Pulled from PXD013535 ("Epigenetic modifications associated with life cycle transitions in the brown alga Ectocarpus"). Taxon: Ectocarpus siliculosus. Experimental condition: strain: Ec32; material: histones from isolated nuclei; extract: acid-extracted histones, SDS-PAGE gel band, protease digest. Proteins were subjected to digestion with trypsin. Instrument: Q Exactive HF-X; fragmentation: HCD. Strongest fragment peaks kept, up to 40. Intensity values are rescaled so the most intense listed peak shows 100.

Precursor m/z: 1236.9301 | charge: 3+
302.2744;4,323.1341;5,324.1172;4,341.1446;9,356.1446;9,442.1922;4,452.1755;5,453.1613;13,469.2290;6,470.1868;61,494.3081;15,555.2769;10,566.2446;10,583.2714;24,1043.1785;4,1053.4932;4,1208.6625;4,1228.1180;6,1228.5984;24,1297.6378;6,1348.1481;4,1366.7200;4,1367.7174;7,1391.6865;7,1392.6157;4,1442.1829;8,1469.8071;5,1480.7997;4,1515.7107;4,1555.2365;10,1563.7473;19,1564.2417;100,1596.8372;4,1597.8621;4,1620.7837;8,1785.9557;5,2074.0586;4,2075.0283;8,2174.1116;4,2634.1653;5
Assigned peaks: b3-H2O+ 323.1341, b3-NH3+ 324.1172, b3+ 341.1446, internal-PEE 356.1446, a4+ 442.1922, b4-H2O+ 452.1755, b4-NH3+ 453.1613, internal-PEEI 469.2290, b4+ 470.1868, y4+ 494.3081, a5+ 555.2769, b5-NH3+ 566.2446, b5+ 583.2714, y10+ 1208.6625, y28-NH3++ 1555.2365, y28++ 1563.7473
Putative IDs: {"NPEEIPFTSTGAEYVC[+57.0215]ESTGAFLTEEKVQPHLK": "60%"}
Precursor neutral mass: 3707.768 Da